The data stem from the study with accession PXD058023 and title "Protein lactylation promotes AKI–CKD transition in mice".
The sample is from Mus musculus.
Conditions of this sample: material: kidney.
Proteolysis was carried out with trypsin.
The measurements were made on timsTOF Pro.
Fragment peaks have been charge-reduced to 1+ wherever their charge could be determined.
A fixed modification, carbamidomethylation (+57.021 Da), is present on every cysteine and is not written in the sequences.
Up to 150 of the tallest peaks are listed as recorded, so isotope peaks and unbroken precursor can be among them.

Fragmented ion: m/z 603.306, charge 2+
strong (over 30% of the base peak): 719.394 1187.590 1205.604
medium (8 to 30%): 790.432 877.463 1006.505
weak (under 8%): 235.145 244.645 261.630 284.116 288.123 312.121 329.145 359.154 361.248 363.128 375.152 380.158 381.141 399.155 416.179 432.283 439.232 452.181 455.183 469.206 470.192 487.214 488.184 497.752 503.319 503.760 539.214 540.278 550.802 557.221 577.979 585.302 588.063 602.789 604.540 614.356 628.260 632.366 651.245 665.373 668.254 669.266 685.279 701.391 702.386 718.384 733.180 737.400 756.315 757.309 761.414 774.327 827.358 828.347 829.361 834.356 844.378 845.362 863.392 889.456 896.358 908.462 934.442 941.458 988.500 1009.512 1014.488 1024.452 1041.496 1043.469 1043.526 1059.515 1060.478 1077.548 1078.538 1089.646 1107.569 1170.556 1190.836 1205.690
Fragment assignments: y2 +K[hydroxyisobutyryl]K = 361.25, y3 +A = 432.28, y4 +A = 503.32, y5 +E = 632.37, y6 +S = 719.39, y7 +A = 790.43, y8 +S = 877.46, y8^2 = 439.23, y9 +E = 1006.51, y9^2 = 503.76, y10 +A = 1077.55, b3 +QAE = 329.15, b4 +S = 416.18, b5 +A = 487.21, b8 +SEA = 774.33, b9 +A = 845.36, y5-H2O = 614.36, y6-H2O = 701.39, y9-H2O = 988.50, b3-NH3 = 312.12, b4-NH3 = 399.16, b5-H2O = 469.21, b5-NH3 = 470.19, b6-NH3 = 557.22, b7-H2O = 685.28, b8-H2O = 756.32, b8-NH3 = 757.31, b9-H2O = 827.36, b9-NH3 = 828.35, b10-H2O = 1041.50, p = 1205.60, int. AESA = 359.15, int. ESAS = 375.15
Top candidate: QAESASEAAK[hydroxyisobutyryl]K - 0.90
Modified residues: hydroxyisobutyrylation on K10
Elemental formula: C49H84N14O21
Theoretical neutral mass: 1204.5935 Da
Share of listed intensity explained: 62%
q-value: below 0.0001
Measured neutral mass: 1204.597 Da